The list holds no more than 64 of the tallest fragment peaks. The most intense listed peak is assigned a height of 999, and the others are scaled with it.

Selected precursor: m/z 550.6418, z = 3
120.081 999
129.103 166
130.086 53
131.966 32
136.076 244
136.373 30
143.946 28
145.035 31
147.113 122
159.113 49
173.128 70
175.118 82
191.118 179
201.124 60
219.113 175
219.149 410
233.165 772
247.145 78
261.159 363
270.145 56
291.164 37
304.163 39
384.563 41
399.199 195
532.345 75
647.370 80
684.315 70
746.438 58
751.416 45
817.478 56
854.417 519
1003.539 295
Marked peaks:
y1 147.113
y5 532.345
y7 746.438
y8 817.478
b2 261.159
b6 647.370
b10 1003.539
y1-18 129.103
y1-17 130.086
a2 233.165
int(IS-28) 173.128
int(IS) 201.124
immonium F 120.081
Rank 1: IFISSVGEAVDIGSKK [fairly high]
Chemical formula: C74H124N18O24 | Monoisotopic mass: 1648.9036 Da | Protein's organism: Nitrososphaera viennensis | Order not fixed by the main ion series: I1-F2, I3-V6, G7-E8, I12-K15

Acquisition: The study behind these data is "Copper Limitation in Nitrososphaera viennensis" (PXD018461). Taxonomy: Nitrososphaera viennensis EN76. Sample details: strain: EN76; material: cells; treatment: copper limitation (TETA chelator); time: 13 days; extract: TRIzol protein extract. The protein sample was treated with trypsin for digestion. Instrument | Q Exactive Plus. The software merged each recognised isotope cluster into one peak at charge 1.